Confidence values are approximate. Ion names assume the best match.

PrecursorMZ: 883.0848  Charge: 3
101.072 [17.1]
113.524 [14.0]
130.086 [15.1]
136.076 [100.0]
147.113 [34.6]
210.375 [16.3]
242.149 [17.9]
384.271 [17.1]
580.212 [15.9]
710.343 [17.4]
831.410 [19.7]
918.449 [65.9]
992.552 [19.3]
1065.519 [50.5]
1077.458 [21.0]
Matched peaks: 147.113 -> y1; 831.410 -> y8; 918.449 -> y9; 1065.519 -> y10; 242.149 -> b2; 1077.458 -> b9; 130.086 -> y1-NH3; 101.072 -> immonium Q; 136.076 -> immonium Y
Likeliest peptide: LQM(ox)QGM(ox)NLELYTQFSGQDEAALK [0.90]
PTMs: oxidation on M3 and oxidation on M6
Elemental formula: C113H179N29O40S2
Calculated mass: 2646.2306 Da
Precursor mass error: +0.8 ppm
Matched intensity: 77%
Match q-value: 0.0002
Taxon: Bacillus subtilis
Precursor neutral mass: 2646.233 Da
Order not shown by the fragments: L1-Q2, M3-E9, L10-Q13, G16-L22

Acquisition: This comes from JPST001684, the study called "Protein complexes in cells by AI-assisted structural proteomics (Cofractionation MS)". In terms of species, the sample is from Bacillus subtilis subsp. subtilis str. 168. Conditions of this sample: strain: 168. Enzymatic digestion was performed using trypsin. Acquired on Q Exactive.